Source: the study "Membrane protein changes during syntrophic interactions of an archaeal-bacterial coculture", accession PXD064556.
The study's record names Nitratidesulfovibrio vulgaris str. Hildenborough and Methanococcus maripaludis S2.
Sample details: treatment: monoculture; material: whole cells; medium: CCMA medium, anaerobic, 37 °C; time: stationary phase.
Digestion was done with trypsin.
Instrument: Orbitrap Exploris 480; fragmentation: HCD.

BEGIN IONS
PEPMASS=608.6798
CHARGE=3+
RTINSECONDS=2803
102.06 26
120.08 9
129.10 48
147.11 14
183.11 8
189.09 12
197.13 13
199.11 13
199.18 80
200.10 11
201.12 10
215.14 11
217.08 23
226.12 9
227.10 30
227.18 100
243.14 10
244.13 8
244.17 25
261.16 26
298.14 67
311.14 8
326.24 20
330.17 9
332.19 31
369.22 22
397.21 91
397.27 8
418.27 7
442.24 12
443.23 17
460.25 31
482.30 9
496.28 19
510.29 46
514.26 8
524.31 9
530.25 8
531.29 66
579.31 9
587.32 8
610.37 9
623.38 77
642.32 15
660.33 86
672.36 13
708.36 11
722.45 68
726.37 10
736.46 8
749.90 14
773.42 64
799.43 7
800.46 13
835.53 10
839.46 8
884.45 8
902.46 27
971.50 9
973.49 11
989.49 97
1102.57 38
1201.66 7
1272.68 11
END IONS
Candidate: IIVPEAVISELEAQANK
Reliability: 0.99
Mods: none | Formula: C81H138N20O27 | Theoretical neutral mass: 1823.0040 Da | Precursor mass error: +7.4 ppm | Bond coverage: 14 of 16 | Source protein: Hypothetical nucleotide binding protein (MMP0281, Q6M0I9) | Location: 47-63 | Observed mass: 1823.018 Da
Annotation:
227.18  b2
989.49  y9
397.21  internal VPEA
660.33  y6
199.18  a2
623.38  b6
722.45  b7
298.14  internal PEA
531.29  y5
773.42  y7
129.10  y1-18
510.29  internal PEAVI
1102.57  y10
332.19  y3
460.25  y4
227.10  internal PE
902.46  y8
102.06  imm. E
261.16  y2
217.08  internal SE
326.24  b3
443.23  y4-17
642.32  y6-18
147.11  y1
749.90  y14^2
199.11  internal PE-28
197.13  internal VP
189.09  internal SE-28
442.24  y4-18
1272.68  y12
200.10  internal AQ
215.14  internal EL-28
243.14  internal EL
835.53  b8
201.12  internal IS
330.17  internal ISE
183.11  internal IS-18
514.26  y5-17
884.45  y8-18
799.43  y15^2